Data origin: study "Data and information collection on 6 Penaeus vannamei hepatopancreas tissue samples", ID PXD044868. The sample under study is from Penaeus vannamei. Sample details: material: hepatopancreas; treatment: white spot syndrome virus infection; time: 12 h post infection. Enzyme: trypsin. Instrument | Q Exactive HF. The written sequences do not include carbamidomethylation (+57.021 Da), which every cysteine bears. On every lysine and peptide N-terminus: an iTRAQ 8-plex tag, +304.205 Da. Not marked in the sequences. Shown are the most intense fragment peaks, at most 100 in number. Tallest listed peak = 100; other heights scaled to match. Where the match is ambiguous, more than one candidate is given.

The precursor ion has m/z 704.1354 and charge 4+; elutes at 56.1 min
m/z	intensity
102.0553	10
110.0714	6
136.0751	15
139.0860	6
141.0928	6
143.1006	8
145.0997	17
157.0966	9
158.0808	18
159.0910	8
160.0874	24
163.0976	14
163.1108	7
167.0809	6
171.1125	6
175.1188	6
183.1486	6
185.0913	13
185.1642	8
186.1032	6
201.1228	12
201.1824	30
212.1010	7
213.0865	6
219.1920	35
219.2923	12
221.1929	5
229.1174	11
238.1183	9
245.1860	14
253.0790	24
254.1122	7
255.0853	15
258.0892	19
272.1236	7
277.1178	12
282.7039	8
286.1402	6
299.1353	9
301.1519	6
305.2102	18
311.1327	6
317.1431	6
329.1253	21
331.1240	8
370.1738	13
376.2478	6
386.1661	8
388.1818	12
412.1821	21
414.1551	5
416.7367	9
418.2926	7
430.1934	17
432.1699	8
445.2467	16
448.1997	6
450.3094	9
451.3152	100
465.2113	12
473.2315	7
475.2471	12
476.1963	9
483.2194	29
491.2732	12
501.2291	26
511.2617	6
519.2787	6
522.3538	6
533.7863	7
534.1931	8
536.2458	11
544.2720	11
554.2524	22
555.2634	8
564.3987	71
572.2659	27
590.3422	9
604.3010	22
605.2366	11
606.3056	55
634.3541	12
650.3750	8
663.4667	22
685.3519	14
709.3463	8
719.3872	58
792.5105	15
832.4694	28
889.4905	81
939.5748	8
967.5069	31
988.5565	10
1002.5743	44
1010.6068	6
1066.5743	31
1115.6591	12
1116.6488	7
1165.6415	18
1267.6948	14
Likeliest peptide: ADDIIGLISDQTPCAFEVIK
Confidence: very high
Mods: only the fixed ones
Theoretical neutral mass: 2812.5142 Da
Mass error: -0.6 ppm
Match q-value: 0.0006
From protein: NACHT domain-containing protein (C7M84_023526, A0A423U3L0)
Organism: Penaeus vannamei
Order not fixed by the main ion series: S9-T12, P13-C14
Peak identities: y1 (451.32) | y2 (564.40) | y2++ (282.70) | y3 (663.47) | y4 (792.51) | y5 (939.57) | y6 (1010.61) | y8 (1267.69) | y8++ (634.35) | b1 (376.25) | b2 (491.27) | b3 (606.31) | b4 (719.39) | b5 (832.47) | b6 (889.49) | b7 (1002.57) | b8 (1115.66) | internal PCA (329.13) | internal SDQ (331.12) | internal SDQT (432.17) | internal PCAF (476.20) | internal PCAFE (605.24) | imm(E) (102.06) | whole tag (305.21)